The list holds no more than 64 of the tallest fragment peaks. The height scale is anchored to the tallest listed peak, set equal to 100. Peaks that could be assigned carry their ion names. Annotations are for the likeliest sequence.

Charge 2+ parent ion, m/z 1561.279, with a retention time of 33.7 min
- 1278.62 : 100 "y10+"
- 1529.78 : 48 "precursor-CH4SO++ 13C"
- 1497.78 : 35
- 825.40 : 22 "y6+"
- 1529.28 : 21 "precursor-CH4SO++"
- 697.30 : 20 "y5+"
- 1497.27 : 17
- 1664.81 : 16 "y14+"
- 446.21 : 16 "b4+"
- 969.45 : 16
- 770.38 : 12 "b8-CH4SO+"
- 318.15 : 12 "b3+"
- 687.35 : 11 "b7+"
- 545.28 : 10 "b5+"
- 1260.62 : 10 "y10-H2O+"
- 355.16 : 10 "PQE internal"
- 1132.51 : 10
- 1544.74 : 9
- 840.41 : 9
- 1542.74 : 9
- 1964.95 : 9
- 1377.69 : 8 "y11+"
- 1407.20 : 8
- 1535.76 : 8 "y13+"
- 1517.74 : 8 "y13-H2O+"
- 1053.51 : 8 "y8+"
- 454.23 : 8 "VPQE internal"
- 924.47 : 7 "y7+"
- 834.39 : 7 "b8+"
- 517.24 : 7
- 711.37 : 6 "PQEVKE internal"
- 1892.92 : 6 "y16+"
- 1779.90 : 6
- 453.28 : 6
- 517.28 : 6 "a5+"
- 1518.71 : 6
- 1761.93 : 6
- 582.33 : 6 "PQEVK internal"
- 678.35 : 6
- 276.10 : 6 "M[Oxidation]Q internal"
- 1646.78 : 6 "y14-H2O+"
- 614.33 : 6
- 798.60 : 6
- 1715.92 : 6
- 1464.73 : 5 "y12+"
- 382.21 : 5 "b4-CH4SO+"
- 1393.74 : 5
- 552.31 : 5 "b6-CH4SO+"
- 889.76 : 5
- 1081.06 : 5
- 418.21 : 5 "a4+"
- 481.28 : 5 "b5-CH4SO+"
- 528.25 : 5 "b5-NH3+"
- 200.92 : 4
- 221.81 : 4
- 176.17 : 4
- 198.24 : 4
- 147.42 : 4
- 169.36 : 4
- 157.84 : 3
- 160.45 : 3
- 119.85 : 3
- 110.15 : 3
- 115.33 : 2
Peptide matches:
- VAM[Oxidation]QVAAM[Oxidation]KPVALDEASVPQEVKEEEYK: 0.99
Modifications: oxidation on M3 and oxidation on M8
Elemental formula: C135H221N33O47S2
Calculated monoisotopic mass: 3120.5359 Da
Backbone bonds with an ion: 15 of 27
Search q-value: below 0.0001
Protein: Elongation factor Ts (tsf, A0AAD1BI84)
Neutral mass: 3120.543 Da
Order taken from the database: V1-M3, K9-A12, L13-D14, P19-Q20, E24-K28

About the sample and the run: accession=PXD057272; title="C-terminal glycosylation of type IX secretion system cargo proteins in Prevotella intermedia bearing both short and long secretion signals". Sample from Prevotella intermedia ATCC 25611 = DSM 20706. The sample: strain: ATCC 25611; medium: brain-heart infusion and tryptic soy broth with hemin, vitamin K and cysteine; time: 24 h growth. Protein cleavage by trypsin. Instrument of acquisition: Orbitrap Fusion Lumos.